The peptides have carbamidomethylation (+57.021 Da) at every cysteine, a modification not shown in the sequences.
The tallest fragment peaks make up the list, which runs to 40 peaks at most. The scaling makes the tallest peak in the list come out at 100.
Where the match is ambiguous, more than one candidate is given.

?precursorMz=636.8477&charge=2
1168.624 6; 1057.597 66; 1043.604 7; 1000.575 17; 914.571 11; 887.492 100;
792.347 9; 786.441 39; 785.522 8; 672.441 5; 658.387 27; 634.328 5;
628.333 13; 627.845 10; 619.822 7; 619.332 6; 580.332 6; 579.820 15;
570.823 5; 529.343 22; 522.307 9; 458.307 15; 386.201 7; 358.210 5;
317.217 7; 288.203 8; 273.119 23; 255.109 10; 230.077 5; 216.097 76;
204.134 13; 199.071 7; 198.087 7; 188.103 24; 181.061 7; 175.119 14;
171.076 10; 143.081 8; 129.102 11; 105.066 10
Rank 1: NTGLTQEAGILR (almost certain)
Mods: none; Calculated mass: 1271.6834 Da; Share of listed intensity explained: 77%; Bonds covered: 10 of 11; Species: Homo sapiens; Precursor neutral mass: 1271.681 Da; Residues whose order the peaks leave open: G9-I10
Identified fragments: 887.49 y8, 216.10 b2, 1057.60 y10, 786.44 y7, 658.39 y6, 188.10 a2, 273.12 b3, 529.34 y5, 1000.58 y9, 579.82 y11²⁺, 458.31 y4, 175.12 y1, 628.33 precursor-NH3²⁺, 255.11 b3-H2O, 627.85 precursor-H2O²⁺, 288.20 y2, 198.09 b2-H2O, 386.20 b4, 199.07 b2-NH3, 358.21 a4, 570.82 y11-H2O²⁺

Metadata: Taxon: Homo sapiens. Recorded for this sample: material: sperm; extract: acid-extracted protamines, gel bands of protamine 1 and 2. The proteins had been digested by trypsin. Recorded on Orbitrap Fusion Lumos.